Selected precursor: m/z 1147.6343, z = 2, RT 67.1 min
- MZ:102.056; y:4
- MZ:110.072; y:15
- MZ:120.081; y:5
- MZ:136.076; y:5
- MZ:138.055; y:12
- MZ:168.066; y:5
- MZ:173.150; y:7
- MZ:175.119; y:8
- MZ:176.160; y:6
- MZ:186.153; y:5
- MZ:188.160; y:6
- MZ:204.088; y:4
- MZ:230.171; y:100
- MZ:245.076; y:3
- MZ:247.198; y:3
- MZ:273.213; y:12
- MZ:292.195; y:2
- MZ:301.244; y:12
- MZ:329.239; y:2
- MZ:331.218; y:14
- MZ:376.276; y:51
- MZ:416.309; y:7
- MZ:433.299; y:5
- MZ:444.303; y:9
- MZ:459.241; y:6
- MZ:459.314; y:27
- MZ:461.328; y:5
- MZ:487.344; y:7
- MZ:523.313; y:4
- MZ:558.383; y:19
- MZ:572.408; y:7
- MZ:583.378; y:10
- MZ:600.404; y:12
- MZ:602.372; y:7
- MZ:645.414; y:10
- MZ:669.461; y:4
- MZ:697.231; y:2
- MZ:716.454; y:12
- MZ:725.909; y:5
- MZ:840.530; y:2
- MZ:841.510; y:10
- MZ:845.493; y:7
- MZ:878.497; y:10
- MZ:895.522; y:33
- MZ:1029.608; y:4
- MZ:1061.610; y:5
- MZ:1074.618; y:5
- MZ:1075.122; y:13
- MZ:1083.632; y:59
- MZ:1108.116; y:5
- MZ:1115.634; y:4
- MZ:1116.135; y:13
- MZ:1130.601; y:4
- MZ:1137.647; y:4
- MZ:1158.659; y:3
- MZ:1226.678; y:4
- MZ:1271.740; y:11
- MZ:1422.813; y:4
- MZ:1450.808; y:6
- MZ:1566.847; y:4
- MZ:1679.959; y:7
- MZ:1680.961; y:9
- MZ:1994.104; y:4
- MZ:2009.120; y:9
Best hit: (tmt)-TIRPM(ox)DIEAIEASVM(ox)K(tmt), probability 90%
Modified residues: a TMT 6/10/11-plex tag on the N-terminus, oxidation on M5, oxidation on M15 and a TMT 6/10/11-plex tag on K16; Formula: C93[13C]8H174N22[15N]2O31S2; Theoretical neutral mass: 2293.2427 Da; Bonds covered: 5 of 15; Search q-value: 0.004; Protein: Pyruvate dehydrogenase E1 component subunit beta, mitochondrial (Pdhb, Q9D051); Organism: Mus musculus; Precursor neutral mass: 2293.254 Da; Stretches of unproven order: P4-V14
Identified fragments:
- intact tag, 230.171
- y1, 376.276
- b6-CH4SO, 895.522
- y2-CH4SO, 459.314
- y3-CH4SO, 558.383
- b1, 331.218
- y5-CH4SO, 716.454
- b3, 600.404
- y10-CH4SO, 1271.740
- b3-NH3, 583.378
- y4-CH4SO, 645.414
- b2, 444.303
- y6-CH4SO, 845.493
- a2, 416.309
- a3, 572.408
- b11-CH4SO, 1450.808
- b8-CH4SO, 1137.647
- p-CH4SO 2+, 1115.634
- y2, 523.313
- imm(E), 102.056
- y9-CH4SO, 1158.659

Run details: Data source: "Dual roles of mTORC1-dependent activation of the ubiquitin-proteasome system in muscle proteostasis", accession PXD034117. Taxonomy: Mus musculus. Sample details: material: skeletal muscle. Enzyme: trypsin. The data come from Q Exactive HF.